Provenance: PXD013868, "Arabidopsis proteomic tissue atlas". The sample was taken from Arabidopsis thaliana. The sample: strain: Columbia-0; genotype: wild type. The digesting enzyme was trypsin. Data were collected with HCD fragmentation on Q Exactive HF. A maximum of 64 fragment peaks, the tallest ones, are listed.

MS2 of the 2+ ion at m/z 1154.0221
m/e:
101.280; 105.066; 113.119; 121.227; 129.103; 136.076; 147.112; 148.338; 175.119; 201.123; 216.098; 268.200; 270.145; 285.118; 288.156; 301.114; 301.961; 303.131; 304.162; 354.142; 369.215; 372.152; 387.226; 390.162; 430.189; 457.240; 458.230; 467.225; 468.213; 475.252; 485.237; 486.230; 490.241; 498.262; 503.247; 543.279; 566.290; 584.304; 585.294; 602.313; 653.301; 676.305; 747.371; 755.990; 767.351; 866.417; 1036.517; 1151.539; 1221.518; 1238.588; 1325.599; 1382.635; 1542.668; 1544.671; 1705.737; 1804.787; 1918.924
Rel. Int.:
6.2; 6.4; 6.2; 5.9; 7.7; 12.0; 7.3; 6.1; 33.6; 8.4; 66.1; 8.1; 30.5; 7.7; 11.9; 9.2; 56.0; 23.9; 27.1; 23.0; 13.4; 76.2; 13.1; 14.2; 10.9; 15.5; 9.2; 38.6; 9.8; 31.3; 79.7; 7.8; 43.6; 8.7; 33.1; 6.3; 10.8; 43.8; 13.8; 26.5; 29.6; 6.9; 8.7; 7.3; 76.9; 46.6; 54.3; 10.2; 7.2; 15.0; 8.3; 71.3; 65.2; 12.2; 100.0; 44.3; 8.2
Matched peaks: y1 +R 175.119; y2 +E 304.162; y3 +W 490.241; y4 +Y 653.301; y5 +N 767.351; y6 +V 866.417; y8 +GL 1036.517; y9 +D 1151.539; y10 +S 1238.588; y11 +S 1325.599; y12 +G 1382.635; y13 +C[+57.0215] 1542.668; y14 +Y 1705.737; y15 +V 1804.787; b2 +SQ 216.098; b3 +S 303.131; b4 +S 390.162; b5 +I 503.247; b6 +V 602.313; b3-H2O 285.118; b4-H2O 372.152; b5-H2O 485.237; b6-H2O 584.304; b6-NH3 585.294; b7-H2O 747.371; a5 475.252; int(SI) 201.123; int(SSI-H2O) 270.145; int(SSI) 288.156; int(SSIV) 387.226; imm(Y) 136.076
Proposed sequence: SQSSIVYC[+57.0215]GSSDGLVNYWER (0.99)
Monoisotopic mass: 2306.0274 Da
Precursor mass error: +1.0 ppm
Intensity explained: 78%
Backbone bonds with an ion: 17 of 19
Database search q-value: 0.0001
Observed mass: 2306.030 Da